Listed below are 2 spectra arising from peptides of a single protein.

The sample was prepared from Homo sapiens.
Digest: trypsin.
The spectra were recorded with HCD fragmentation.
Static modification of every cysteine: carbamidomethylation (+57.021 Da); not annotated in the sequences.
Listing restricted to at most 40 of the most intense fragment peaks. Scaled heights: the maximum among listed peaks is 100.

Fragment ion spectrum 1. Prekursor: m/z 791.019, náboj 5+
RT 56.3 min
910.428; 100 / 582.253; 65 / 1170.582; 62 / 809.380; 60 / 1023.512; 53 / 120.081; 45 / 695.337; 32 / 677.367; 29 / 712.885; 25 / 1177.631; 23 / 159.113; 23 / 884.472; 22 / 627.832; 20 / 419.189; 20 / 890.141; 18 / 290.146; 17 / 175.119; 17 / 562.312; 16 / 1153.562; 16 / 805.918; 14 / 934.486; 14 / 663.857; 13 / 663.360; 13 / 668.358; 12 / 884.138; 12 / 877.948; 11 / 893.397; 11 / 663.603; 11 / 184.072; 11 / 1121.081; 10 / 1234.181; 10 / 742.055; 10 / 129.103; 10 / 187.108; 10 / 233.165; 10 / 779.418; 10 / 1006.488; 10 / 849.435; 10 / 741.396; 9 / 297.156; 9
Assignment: SVKKGFDFTLMVAGESGLGKSTLINSLFLTNLYEDR
Chance of being right: 99%
Lower-ranked matches: n/a
Fragment assignments: 910.428 = y7, 582.253 = y4, 1170.582 = y9, 809.380 = y6, 1023.512 = y8, 120.081 = immonium F, 695.337 = y5, 677.367 = b12++, 712.885 = b13++, 1177.631 = b23++, 159.113 = a2, 627.832 = b11++, 419.189 = y3, 890.141 = b26+++, 290.146 = y2, 175.119 = y1, 562.312 = b10++, 1153.562 = y9-NH3, 805.918 = b15++, 934.486 = b18++, 668.358 = b12-H2O++, 877.948 = b17++, 893.397 = y7-NH3, 1121.081 = b22++, 187.108 = b2, 1006.488 = y8-NH3, 849.435 = b16++, 741.396 = b14++

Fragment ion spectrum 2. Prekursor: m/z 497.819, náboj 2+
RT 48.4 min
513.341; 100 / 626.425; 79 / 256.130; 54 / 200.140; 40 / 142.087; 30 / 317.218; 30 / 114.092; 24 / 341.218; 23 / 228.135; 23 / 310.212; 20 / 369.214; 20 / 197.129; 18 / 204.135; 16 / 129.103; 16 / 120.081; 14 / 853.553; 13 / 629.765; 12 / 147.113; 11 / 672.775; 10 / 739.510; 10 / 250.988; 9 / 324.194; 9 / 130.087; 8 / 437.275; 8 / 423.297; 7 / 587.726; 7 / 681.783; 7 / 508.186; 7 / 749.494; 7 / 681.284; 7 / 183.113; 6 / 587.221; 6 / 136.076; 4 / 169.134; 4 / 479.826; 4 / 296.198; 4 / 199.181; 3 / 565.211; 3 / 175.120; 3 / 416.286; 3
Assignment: [+42.0106]-VNIIPVIGK
Chance of being right: 99%
Lower-ranked matches: n/a
Fragment assignments: 513.341 = y5, 626.425 = y6, 256.130 = b2, 142.087 = b1, 317.218 = y3, 114.092 = a1, 341.218 = a3, 228.135 = a2, 310.212 = int. IPV, 369.214 = b3, 197.129 = int. PV, 204.135 = y2, 129.103 = y1-H2O, 853.553 = y8, 147.113 = y1, 739.510 = y7, 130.087 = y1-NH3, 423.297 = int. IIPV, 169.134 = int. PV-CO, 416.286 = y4

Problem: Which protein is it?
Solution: Septin-1 (SEPTIN1, Q8WYJ6).

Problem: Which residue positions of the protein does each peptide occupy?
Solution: SVKKGFDFTLMVAGESGLGKSTLINSLFLTNLYEDR (24-59), VNIIPVIGK (168-176).

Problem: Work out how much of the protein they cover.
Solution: Coverage 12% (45/372 residues).